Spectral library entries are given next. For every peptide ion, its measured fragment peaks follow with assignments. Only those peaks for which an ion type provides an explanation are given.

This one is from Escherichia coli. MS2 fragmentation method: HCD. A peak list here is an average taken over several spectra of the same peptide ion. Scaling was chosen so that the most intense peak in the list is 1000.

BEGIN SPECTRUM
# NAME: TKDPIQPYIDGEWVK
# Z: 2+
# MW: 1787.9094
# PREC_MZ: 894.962
# mass	height	Ion
101.071	406	immonium Q
129.102	1000	y1-H2O
130.086	287	y1-NH3
136.075	332	immonium Y
147.112	348	y1
159.091	569	immonium W
246.180	189	y2
432.259	243	y3
489.232	185	int. PYID
618.325	416	y5
675.294	182	int. PYIDGE
733.348	304	y6
846.434	269	y7
992.464	237	y8-NH3
1009.495	181	y8
1106.548	803	y9
1217.582	223	y10-NH3
END SPECTRUM
Posterior probability: 0.99

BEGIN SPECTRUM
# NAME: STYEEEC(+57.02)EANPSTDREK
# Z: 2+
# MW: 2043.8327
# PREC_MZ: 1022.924
# mass	height	Ion
293.113	136	int. YE
334.139	185	b3-H2O
422.155	76	int. YEE
432.256	176	y3
481.192	106	b4
547.285	70	y4
592.224	56	b5-H2O
610.233	74	b5
648.330	73	y5
718.310	59	y12^2
735.364	60	y6
739.278	63	b6
782.830	108	y13^2
814.403	87	y7-H2O
815.396	69	y7-NH3
832.415	1000	y7
847.349	119	y14^2
928.883	180	y15^2
946.458	311	y8
1013.914	163	prec-H2O^2
1017.493	289	y9
1099.382	56	b9
1146.536	192	y10
1306.569	337	y11
1435.609	256	y12
1564.654	181	y13
END SPECTRUM
Posterior probability: 0.99

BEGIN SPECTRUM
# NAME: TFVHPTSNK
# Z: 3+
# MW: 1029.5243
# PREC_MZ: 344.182
# mass	height	Ion
110.072	1000	immonium H
120.081	632	immonium F
129.103	599	y1-H2O
130.087	159	y1-NH3
147.113	186	y1
171.113	75	int. PT-CO
199.108	78	int. PT
209.140	152	int. VH-CO
221.129	595	a2
235.119	145	int. HP
237.135	479	int. VH
261.156	102	y2
273.648	93	y5^2
333.172	65	b6-H2O^2
342.178	258	b6^2
348.189	181	b3
384.204	210	int. FVH
449.236	166	y4
528.280	92	y5-H2O
529.265	63	y5-NH3
546.289	692	y5
END SPECTRUM
Posterior probability: 0.99

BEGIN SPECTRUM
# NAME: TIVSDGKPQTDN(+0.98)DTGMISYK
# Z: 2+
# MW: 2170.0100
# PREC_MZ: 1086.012
# mass	height	Ion
186.124	265	int. GK
187.144	519	a2
215.139	642	b2
301.151	108	int. DGK
310.176	203	y2
314.207	192	b3
359.156	68	int. VSDG
388.182	195	int. SDGK
397.208	444	y3
401.239	64	b4
442.193	61	int. PQTD
510.293	143	y4
516.266	97	b5
555.277	72	b6-H2O
573.289	78	b6
698.355	70	y6
701.383	179	b7
735.825	88	y13^2
799.402	294	y7
828.383	156	y15^2
914.428	302	y8
929.414	109	y17^2
978.945	127	y18^2
1029.455	276	y9
1077.009	118	prec-H2O^2
1142.569	112	b11
1144.481	82	y10
1245.532	108	y11
1257.595	98	b12
1372.624	95	b13
1452.641	119	y13-H2O
1470.643	1000	y13
1655.761	68	y15
1774.816	66	b17
1857.821	69	y17
END SPECTRUM
Posterior probability: 0.99